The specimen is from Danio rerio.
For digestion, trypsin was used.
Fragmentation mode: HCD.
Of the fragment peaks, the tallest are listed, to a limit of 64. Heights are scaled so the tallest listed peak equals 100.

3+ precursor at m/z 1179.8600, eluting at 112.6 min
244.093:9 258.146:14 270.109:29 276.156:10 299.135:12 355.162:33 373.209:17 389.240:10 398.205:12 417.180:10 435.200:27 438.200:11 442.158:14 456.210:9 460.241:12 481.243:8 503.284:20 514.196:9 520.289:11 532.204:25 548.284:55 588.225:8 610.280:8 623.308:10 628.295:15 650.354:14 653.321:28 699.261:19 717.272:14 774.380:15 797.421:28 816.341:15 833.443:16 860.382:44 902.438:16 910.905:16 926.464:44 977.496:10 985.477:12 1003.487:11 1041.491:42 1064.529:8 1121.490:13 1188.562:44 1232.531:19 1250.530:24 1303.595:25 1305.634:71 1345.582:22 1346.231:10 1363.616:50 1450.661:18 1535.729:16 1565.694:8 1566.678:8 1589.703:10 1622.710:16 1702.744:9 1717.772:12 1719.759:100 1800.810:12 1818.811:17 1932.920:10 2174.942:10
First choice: ESGADQEVPHAELPEQTPGDFDFN(deam)EFFNLEK
Reliability: 0.98
Alternative assignments: none close
Chemical formula: C157H221N37O57; Mass error: +1.4 ppm; Matched intensity: 70%; Bonds covered: 21 of 30; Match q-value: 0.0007; From protein: Eukaryotic translation initiation factor 4E transporter isoform X1 (eif4enif1, A0AC58JRD3); Species: Danio rerio; Observed mass: 3536.558 Da; Residues the ladder does not order: E1-Q6, P9-A11, P14-E15, E30-K31
Annotation:
- 244.093: internal DQ
- 258.146: y2-H2O
- 270.109: internal PGD
- 276.156: y2
- 355.162: internal PEQ
- 389.240: y3
- 417.180: internal PGDF
- 435.200: internal PHAE
- 442.158: b5-H2O
- 456.210: internal PEQT
- 503.284: y4
- 532.204: internal PGDFD
- 548.284: internal PHAEL
- 588.225: b6
- 610.280: internal PEQTPG
- 650.354: y5
- 699.261: b7-H2O
- 717.272: b7
- 797.421: y6
- 816.341: b8
- 860.382: y14^2
- 910.905: y15^2
- 926.464: y7
- 1041.491: y8
- 1121.490: b11
- 1188.562: y9
- 1232.531: b12-H2O
- 1250.530: b12
- 1303.595: y10
- 1363.616: b13
- 1450.661: y11
- 1565.694: y12
- 1589.703: b15
- 1622.710: y13
- 1702.744: y14-NH3
- 1717.772: b16
- 1719.759: y14
- 1800.810: b17-H2O
- 1818.811: b17